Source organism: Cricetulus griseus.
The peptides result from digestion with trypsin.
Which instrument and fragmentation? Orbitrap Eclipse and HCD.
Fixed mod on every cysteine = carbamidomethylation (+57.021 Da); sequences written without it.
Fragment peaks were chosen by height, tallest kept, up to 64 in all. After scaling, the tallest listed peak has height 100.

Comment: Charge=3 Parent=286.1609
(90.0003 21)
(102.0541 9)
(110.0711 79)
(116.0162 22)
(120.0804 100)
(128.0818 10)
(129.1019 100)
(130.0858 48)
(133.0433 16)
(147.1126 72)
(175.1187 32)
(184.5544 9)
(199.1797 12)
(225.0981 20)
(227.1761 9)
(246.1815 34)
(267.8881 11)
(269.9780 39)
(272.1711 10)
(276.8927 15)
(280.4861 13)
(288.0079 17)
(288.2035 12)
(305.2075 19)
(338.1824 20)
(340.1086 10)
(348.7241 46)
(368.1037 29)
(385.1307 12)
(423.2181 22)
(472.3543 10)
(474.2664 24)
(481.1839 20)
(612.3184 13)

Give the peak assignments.
ion	m/z
y1	147.1126
y2	246.1815
y4	472.3543
y5++	305.2075
y6++	348.7241
b3	385.1307
y1-H2O	129.1019
y1-NH3	130.0858
a1	133.0433
precursor-NH3+++	280.4861
int SHL	338.1824
imm(H)	110.0711

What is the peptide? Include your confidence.
CSHLLVK
P(correct): 99%

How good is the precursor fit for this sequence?
-3.2 ppm, based on a calculated m/z of 286.1618.

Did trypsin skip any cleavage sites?
Zero.